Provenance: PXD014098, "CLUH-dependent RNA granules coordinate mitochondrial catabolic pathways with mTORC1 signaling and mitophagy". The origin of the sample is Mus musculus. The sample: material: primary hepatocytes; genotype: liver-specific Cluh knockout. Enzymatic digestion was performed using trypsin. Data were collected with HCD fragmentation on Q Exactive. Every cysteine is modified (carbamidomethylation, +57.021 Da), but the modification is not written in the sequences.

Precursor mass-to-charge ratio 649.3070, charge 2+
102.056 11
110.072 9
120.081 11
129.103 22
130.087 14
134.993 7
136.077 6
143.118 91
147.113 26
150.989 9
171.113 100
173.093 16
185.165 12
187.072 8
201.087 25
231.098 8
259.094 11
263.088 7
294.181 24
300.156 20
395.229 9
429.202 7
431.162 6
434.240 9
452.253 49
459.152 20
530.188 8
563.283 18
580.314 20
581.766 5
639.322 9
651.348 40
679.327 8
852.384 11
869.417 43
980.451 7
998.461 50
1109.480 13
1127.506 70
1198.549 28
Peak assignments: y1 at 147.113, y2 at 294.181, y3 at 395.229, y4 at 452.253, y5 at 580.314, y6 at 651.348, y7 at 869.417, y8 at 998.461, y9 at 1127.506, y10 at 1198.549, b2 at 171.113, b3 at 300.156, b4 at 429.202, y1-18 at 129.103, y1-17 at 130.087, y4-18 at 434.240, y5-17 at 563.283, y7-17 at 852.384, y8-18 at 980.451, y9-18 at 1109.480, a2 at 143.118, int(AE-28) at 173.093, int(AE) at 201.087, int(EE-28) at 231.098, int(EE) at 259.094, imm(E) at 102.056, imm(F) at 120.081
Match: VAEEW[Dioxidation]AQGTFK, probable, 90%
PTMs: dioxidation on W5 | Theoretical neutral mass: 1296.5986 Da | Mass error: +0.6 ppm | Explained intensity: 87% | Bonds covered: 10 of 10 | Protein's organism: Mus musculus | Stretches of unproven order: none